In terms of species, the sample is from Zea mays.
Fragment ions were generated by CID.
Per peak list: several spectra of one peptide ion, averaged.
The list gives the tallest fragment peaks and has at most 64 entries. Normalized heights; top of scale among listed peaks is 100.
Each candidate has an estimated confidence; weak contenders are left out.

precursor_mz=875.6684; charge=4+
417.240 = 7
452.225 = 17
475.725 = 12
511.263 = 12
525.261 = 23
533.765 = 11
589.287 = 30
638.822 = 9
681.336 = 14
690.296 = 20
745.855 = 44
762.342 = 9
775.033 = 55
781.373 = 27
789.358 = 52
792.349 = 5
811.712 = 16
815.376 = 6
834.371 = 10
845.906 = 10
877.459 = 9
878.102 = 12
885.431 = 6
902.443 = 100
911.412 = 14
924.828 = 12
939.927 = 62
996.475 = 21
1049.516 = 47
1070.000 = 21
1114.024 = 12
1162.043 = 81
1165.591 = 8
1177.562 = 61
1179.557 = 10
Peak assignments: 525.261 b8²⁺; 589.287 b9²⁺; 681.336 b11²⁺; 690.296 b5; 745.855 y13²⁺; 775.033 y21³⁺; 781.373 y14²⁺; 789.358 b6; 845.906 y15²⁺; 885.431 b7-NH3; 902.443 b7; 911.412 y16²⁺; 939.927 y17²⁺; 996.475 y18²⁺; 1049.516 b8; 1070.000 y19²⁺; 1162.043 y21²⁺; 1177.562 b9
Peptide call: FRC(+57.02)PEVLFQPSM(+15.99)IGMEAPGIHETTYNSIMK (0.90)
Intensity explained: 80%
Residues whose order the peaks leave open: F1-E5, P10-S11, P18-K30